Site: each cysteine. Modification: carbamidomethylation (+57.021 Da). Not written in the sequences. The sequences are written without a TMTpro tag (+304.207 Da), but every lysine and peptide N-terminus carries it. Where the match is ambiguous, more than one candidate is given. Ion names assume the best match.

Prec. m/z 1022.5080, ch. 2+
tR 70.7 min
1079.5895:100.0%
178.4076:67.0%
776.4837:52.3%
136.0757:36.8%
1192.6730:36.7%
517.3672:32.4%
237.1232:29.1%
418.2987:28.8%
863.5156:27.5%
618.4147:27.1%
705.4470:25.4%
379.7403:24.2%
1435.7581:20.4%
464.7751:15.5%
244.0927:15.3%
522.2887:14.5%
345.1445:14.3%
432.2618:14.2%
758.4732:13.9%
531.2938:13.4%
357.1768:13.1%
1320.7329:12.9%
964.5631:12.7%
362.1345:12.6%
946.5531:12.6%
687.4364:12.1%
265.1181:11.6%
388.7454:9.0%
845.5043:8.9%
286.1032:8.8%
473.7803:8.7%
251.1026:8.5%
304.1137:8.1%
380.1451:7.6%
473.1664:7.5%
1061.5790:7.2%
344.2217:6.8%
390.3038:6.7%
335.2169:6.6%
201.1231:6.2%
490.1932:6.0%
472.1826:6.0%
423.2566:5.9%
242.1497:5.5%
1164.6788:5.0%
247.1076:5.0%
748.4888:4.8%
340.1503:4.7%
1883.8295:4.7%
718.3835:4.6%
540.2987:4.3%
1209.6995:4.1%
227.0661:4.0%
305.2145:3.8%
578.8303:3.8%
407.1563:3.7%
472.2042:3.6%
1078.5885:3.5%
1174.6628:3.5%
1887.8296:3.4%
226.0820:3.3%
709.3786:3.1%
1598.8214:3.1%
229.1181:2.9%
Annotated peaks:
1079.59	b8
776.48	b5
136.08	imm(Y)
1192.67	b9
517.37	b2
237.12	internal-YT-CO
418.30	b1
863.52	b6
618.41	b3
705.45	b4
1435.76	b11
244.09	internal-QD
345.14	y2
758.47	b5-H2O
357.18	internal-DLQ
1320.73	b10
964.56	b7
362.13	internal-DYT-H2O
946.55	b7-H2O
687.44	b4-H2O
265.12	internal-YT
845.50	b6-H2O
286.10	internal-STD-H2O
304.11	internal-STD
380.15	internal-DYT
1061.58	b8-H2O
390.30	a1
201.12	internal-VT
242.15	internal-LQ
1164.68	a9
247.11	internal-YT-H2O
748.49	a5
305.21	tag ion
407.16	internal-QDY
472.20	internal-DLQD
1174.66	b9-H2O
1598.82	b12
229.12	internal-DL
Plausible peptides:
- IVTSASTDLQDYTYY, probability 0.99
Mods: only the fixed ones | Molecular formula: C86[13C]7H139N17[15N]2O32 | Precursor error: +0.3 ppm | Matched intensity: 71% | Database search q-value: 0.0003 | Protein's organism: Homo sapiens

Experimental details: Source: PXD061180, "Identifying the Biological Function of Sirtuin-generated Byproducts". Species: Homo sapiens. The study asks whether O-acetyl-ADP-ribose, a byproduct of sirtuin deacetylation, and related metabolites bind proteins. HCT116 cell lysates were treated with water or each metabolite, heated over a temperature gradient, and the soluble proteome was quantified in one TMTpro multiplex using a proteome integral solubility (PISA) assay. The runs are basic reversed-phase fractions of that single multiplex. Recorded for this sample: strain: HCT116; material: cell lysate; extract: soluble fraction after 48-58 °C heat gradient; multiplexed treatments: water control, O-acetyl-ADP-ribose, ADP-ribose, nicotinamide, NAD, AMP (1 mM each). The peptides result from digestion with trypsin. Run on Orbitrap Fusion Lumos, fragmented with HCD.